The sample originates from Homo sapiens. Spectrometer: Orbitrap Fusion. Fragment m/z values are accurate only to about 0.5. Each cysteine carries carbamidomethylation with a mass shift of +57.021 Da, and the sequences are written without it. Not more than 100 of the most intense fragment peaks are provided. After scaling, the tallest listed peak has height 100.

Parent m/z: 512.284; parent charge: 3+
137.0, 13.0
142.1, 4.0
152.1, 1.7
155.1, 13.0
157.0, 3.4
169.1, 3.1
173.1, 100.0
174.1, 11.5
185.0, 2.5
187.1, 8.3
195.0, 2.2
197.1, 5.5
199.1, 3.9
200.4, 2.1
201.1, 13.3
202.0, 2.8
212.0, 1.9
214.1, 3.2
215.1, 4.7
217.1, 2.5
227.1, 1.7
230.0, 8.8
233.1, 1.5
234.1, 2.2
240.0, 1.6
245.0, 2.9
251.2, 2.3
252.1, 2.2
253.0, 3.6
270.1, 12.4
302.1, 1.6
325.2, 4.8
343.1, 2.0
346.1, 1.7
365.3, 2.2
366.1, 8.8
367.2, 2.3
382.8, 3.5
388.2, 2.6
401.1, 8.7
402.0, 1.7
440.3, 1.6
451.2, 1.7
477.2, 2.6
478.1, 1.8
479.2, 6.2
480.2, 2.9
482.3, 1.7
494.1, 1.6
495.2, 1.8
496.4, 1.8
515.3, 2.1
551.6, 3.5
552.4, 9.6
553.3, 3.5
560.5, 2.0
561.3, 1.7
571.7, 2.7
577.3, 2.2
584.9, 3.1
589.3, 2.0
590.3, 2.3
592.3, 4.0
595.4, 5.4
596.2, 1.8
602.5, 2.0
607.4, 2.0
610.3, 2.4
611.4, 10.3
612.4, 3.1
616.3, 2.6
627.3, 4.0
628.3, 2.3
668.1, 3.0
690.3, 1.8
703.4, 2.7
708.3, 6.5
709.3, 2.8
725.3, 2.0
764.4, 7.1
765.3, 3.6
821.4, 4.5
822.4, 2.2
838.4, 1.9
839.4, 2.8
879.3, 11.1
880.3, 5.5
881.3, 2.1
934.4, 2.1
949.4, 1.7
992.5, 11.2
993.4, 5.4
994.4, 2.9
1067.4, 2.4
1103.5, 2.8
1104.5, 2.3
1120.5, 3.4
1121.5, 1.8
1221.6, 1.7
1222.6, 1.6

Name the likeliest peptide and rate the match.
SILTQIDHILMDK[Label:13C(6)15N(2)] [0.99]

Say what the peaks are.
137.0 y1-H2O; 155.1 y1; 173.1 a2; 201.1 b2; 253.0 y2-NH3; 270.1 y2; 382.8 y6²⁺; 401.1 y3; 402.0 y3 13C; 610.3 y5-NH3; 611.4 y10²⁺; 627.3 y5; 764.4 y6; 765.3 y6 13C; 879.3 y7; 880.3 y7 13C; 992.5 y8; 993.4 y8 13C; 1120.5 y9; 1121.5 y9 13C; 1221.6 y10; 1222.6 y10 13C